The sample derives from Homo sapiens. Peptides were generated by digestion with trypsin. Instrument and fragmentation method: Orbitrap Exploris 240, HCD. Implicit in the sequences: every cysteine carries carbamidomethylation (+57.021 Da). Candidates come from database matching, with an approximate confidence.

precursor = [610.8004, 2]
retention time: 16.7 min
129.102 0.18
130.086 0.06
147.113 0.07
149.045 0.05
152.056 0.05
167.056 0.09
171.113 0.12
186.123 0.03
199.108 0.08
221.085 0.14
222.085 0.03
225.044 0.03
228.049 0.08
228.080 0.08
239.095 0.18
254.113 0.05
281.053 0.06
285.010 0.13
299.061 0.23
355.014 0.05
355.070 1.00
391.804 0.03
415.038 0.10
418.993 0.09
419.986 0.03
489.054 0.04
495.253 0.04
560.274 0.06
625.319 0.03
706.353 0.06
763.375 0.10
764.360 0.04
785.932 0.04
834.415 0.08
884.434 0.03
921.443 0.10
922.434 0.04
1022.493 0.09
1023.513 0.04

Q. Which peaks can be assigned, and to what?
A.
147.113  y1+ +K
495.253  y4+ +SFN
706.353  y6+ +PN
763.375  y7+ +G
834.415  y8+ +A
921.443  y9+ +S
1022.493  y10+ +T
560.274  y11++ +P
199.108  b2+ +TP
129.102  y1-H2O+
130.086  y1-NH3+
171.113  a2+

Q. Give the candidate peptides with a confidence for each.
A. TPTSAGPNSFNK
Probability: 0.99

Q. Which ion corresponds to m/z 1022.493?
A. The peak at m/z 1022.493 is assigned to y10+, which represents the last 10 residues (TSAGPNSFNK), charge 1+.